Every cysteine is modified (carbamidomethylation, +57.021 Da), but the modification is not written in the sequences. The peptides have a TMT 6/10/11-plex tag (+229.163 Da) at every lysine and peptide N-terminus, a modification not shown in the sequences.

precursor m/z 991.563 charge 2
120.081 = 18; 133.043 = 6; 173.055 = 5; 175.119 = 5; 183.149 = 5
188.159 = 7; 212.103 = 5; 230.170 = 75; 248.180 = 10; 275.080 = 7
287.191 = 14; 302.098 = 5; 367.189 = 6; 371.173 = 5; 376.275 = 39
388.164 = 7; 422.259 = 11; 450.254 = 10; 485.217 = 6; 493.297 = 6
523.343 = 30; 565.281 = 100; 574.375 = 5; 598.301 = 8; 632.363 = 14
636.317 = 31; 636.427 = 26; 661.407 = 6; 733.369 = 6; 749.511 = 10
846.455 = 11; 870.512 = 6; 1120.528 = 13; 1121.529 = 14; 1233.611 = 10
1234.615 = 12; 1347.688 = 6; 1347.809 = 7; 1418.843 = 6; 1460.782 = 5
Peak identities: [(120.08, "imm(F)"), (133.04, "imm(C(cam))"), (230.17, "tag ion"), (275.08, "internal-CN"), (287.19, "b1"), (371.17, "internal-PLC"), (376.28, "y1"), (388.16, "internal-LCN"), (422.26, "a2"), (450.25, "b2"), (485.22, "internal-PLCN"), (523.34, "y2"), (565.28, "b3"), (598.30, "internal-PLCNL"), (636.32, "b4"), (636.43, "y3"), (733.37, "b5"), (749.51, "y4"), (846.46, "b6"), (1120.53, "b8"), (1121.53, "b8 iso1"), (1233.61, "b9"), (1234.62, "b9 iso1")]
Assignment: GYDAPLCNLILFK 0.99
Modifications: only the fixed ones
Formula: C87[13C]8H150N18[15N]2O23S
Explained intensity: 81%
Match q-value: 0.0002
Precursor neutral mass: 1981.111 Da
Order not fixed by the main ion series: C7-N8

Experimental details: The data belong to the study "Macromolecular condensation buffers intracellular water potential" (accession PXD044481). Organism of origin: Mus musculus. Sample conditions: material: primary lung fibroblasts; tmt channels: control, hypoosmotic, hyperosmotic, low temperature, high temperature (duplicates) mixed in one run. Digestion protease: trypsin. Acquisition: HCD on Q Exactive.